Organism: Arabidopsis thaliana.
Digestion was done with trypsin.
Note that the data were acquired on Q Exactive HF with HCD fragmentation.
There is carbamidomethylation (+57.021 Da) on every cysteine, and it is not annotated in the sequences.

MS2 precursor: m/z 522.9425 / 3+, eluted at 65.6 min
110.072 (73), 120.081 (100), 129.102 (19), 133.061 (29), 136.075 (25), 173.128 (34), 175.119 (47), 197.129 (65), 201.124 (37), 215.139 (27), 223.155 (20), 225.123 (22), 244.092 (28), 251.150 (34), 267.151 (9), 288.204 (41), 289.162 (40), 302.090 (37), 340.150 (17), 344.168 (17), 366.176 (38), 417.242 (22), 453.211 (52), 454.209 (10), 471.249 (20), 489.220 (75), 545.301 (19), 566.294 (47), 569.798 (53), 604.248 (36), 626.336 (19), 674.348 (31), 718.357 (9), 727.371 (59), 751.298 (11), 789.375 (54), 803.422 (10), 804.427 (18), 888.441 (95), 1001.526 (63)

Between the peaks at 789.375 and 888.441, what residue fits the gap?
Here the gap is 99.066, a match for valine (V) with its residue mass of 99.068.

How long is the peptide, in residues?
13 amino acid residues.

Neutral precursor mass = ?
Subtract 1.00728 from the m/z and multiply the result by 3: 1565.806 Da.

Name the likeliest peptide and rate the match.
LSDIHIVDEQELR
Match probability: 0.99

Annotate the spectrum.
888.441 (y_7); 110.072 (imm(H)); 1001.526 (y_8); 727.371 (y_12^2); 789.375 (y_6); 569.798 (y_9^2); 453.211 (SDIH internal); 175.119 (y_1); 566.294 (b_5); 288.204 (y_2); 366.176 (DIH internal); 201.124 (b_2); 173.128 (a_2); 251.150 (IH internal); 674.348 (y_5); 417.242 (y_3); 223.155 (IH-28 internal); 626.336 (y_10^2); 545.301 (y_4); 718.357 (y_12-18^2)

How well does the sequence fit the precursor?
Referenced to the computed m/z of 522.9423, the error is +0.5 ppm.

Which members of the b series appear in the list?
b2 and b5.

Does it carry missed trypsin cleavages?
Missed sites: 0.